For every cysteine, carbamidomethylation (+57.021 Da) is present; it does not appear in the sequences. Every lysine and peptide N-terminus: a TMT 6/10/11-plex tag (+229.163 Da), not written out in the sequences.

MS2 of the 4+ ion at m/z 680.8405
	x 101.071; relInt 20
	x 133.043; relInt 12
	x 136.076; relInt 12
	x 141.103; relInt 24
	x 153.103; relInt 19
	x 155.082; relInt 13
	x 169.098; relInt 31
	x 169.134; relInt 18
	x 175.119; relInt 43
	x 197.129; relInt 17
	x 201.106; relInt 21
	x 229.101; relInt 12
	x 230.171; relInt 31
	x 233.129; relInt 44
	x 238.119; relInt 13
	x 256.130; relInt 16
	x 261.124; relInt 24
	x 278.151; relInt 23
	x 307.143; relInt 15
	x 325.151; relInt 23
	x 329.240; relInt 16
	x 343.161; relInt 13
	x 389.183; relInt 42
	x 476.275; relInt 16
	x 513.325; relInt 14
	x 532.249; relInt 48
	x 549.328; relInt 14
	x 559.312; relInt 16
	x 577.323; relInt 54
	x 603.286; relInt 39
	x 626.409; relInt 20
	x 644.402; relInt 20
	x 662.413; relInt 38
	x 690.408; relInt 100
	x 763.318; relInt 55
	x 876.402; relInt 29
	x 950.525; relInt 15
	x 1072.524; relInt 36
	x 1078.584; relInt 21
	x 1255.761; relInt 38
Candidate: VM(ox)TIPYQPMPASSPVICAGGQDR
Assignment confidence: very high, 99%
Modified residues: oxidation on M2 | Formula: C114[13C]4H191N30[15N]O36S3 | Calculated monoisotopic mass: 2719.3335 Da | Mass error: -0.2 ppm | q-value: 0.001 | Protein match: Poly(rC)-binding protein 1 (PCBP1, Q15365) | Location: 178-200 | Protein's organism: Homo sapiens | Residues the ladder does not order: P5-Y6, P8-S13, P14-V15, G20-D22
Marked peaks: {"y1+": 175.119, "y4++": 238.119, "y5+": 532.249, "y6+": 603.286, "y7+": 763.318, "y8+": 876.402, "y10+": 1072.524, "b1+": 329.240, "b2+": 476.275, "b3+": 577.323, "b4+": 690.408, "b6+": 950.525, "b7+": 1078.584, "b3-CH4SO+": 513.325, "b3-H2O+": 559.312, "b4-CH4SO+": 626.409, "a3+": 549.328, "a4+": 662.413, "int PA-CO": 141.103, "int PA": 169.098, "int PV-CO": 169.134, "int PV": 197.129, "int PM-CO": 201.106, "int PM": 229.101, "int PY-CO": 233.129, "int PAS": 256.130, "int PY": 261.124, "int PASS": 343.161, "int PYQ": 389.183, "immonium Q": 101.071, "immonium C(cam)": 133.043, "immonium Y": 136.076, "whole tag": 230.171}

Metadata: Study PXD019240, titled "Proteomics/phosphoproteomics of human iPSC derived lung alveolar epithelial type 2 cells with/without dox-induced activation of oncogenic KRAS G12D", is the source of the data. Origin (species): Homo sapiens. Sample conditions: strain: iPSC line with NKX2-1 GFP and SFTPC tdTomato reporters; material: iPSC-derived alveolar epithelial type 2 cells; genotype: doxycycline-inducible KRAS G12D in AAVS1; extract: whole proteome; tmt mix: doxycycline vs vehicle. The protease here was trypsin. MS instrument: Q Exactive HF-X. Fragments with a clear isotope pattern were recalculated as singly charged ions.